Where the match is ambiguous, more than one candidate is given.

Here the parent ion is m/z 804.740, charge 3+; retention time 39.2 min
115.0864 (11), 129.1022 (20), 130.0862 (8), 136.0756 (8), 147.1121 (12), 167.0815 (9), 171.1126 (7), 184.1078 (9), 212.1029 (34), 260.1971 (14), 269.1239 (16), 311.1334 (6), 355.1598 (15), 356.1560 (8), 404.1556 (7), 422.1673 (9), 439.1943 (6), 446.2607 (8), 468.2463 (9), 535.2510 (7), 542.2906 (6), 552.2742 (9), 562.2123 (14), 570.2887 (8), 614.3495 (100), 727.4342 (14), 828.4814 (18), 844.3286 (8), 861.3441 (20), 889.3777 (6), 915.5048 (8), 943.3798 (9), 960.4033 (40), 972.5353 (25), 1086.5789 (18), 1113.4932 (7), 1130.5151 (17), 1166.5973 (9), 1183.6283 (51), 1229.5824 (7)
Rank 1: APGDYENGGVLGVPNGSTLPAGELK (confidence 99%)
Modified residues: none; Elemental formula: C105H166N28O37; Matched intensity: 86%; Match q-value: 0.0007; Order not shown by the fragments: A1-G9, L11-G12, P20-A21, G22-E23
What each peak is:
115.0864 11 none
129.1022 20 y(1)-H2O
130.0862 8 y(1)-NH3
136.0756 8 imm Y
147.1121 12 y(1)
167.0815 9 none
171.1126 7 int LG
184.1078 9 int PN-CO
212.1029 34 int PN
260.1971 14 y(2)
269.1239 16 int PNG
311.1334 6 none
355.1598 15 int PAGE
356.1560 8 int PNGS
404.1556 7 none
422.1673 9 none
439.1943 6 none
446.2607 8 y(4)
468.2463 9 int PAGEL
535.2510 7 none
542.2906 6 none
552.2742 9 none
562.2123 14 int PGDYE
570.2887 8 int PNGSTL
614.3495 100 y(6)
727.4342 14 y(7)
828.4814 18 y(8)
844.3286 8 none
861.3441 20 b(9)
889.3777 6 none
915.5048 8 y(9)
943.3798 9 b(10)-NH3
960.4033 40 b(10)
972.5353 25 y(10)
1086.5789 18 y(11)
1113.4932 7 b(12)-NH3
1130.5151 17 b(12)
1166.5973 9 y(12)-NH3
1183.6283 51 y(12)
1229.5824 7 b(13)

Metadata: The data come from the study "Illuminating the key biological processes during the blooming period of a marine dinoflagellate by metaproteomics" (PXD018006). The biological source of the sample is Prorocentrum donghaiense. Trypsin digestion, Strata-X C18 desalting, high-pH reversed-phase fractionation into 10 fractions, each analysed twice by nano-LC-MS/MS on a Q Exactive HF, data-dependent top-30 acquisition, label-free. Sample conditions: material: cells (field phytoplankton); setting: coastal sea, dinoflagellate bloom area; extract: tryptic peptides, high-pH reversed-phase fraction. Digestion was done with trypsin. MS instrument: Q Exactive HF | fragmentation: HCD.